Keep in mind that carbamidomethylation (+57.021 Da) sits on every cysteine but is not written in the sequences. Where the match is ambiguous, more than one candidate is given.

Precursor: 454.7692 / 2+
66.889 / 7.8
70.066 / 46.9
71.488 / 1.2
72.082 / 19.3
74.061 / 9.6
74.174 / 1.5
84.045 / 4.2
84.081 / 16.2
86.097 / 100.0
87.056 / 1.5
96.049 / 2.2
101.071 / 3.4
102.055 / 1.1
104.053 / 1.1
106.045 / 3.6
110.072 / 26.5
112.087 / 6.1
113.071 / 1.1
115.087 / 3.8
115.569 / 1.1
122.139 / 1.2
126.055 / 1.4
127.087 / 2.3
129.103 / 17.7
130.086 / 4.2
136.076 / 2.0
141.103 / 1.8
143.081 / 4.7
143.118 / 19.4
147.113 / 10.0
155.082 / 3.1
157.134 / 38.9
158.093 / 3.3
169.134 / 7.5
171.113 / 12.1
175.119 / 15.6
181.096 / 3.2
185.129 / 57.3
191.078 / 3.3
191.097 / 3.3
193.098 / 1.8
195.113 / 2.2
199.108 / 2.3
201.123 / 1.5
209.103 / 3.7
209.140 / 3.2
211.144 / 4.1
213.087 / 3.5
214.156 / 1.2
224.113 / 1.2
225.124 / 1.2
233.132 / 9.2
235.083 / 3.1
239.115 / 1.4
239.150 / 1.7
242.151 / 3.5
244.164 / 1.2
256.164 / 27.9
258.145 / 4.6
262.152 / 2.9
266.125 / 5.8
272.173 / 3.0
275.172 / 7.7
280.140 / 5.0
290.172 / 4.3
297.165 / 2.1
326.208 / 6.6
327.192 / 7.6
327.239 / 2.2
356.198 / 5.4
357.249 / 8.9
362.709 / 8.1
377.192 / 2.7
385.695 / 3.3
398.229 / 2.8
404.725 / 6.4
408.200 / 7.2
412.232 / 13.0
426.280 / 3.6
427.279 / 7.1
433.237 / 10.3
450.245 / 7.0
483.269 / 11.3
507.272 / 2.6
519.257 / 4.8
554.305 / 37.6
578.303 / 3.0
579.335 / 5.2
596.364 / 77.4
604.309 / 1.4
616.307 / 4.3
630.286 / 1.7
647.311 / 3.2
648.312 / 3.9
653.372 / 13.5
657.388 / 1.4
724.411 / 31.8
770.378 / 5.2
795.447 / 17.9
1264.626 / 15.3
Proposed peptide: LAAVAAHQK
Assignment confidence: firm, 99%
Alternatives: none close
Mass error: -0.1 ppm
Explained intensity: 59%
Protein match: DNA-binding transcriptional repressor FabR (SRIMR7_22895, A0ABY3Z4W7)
Location: 176-184
Observed mass: 907.524 Da
Order not fixed by the main ion series: none
Explained peaks: {"Imm-V": 72.082, "Imm-Q-NH3": 84.045, "Imm-K-NH3": 84.081, "Imm-L/I": 86.097, "Imm-Q": 101.071, "Imm-H": 110.072, "int AA-CO": 115.087, "y1-H2O": 129.103, "y1-NH3": 130.086, "int AA": 143.081, "int AV-CO": 143.118, "y1": 147.113, "a2": 157.134, "int AV": 171.113, "b2": 185.129, "int AH": 209.103, "int AAV": 242.151, "b3": 256.164, "y2-NH3": 258.145, "int HQ": 266.125, "y2": 275.172, "int AAH": 280.140, "y6++": 327.192, "y7++": 362.709, "y8++": 398.229, "int AAHQ": 408.200, "y3": 412.232, "y4": 483.269, "y5": 554.305, "y6": 653.372, "y7": 724.411, "y8": 795.447}

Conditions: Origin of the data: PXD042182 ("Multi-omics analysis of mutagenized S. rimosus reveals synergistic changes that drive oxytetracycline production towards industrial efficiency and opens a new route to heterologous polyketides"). Sampled organism(s): Streptomyces rimosus subsp. rimosus. Experimental condition: material: cells. Digestion protease: trypsin. Measured on Q Exactive HF. Processing: isotope clusters collapsed and converted to charge 1; other peaks left as measured.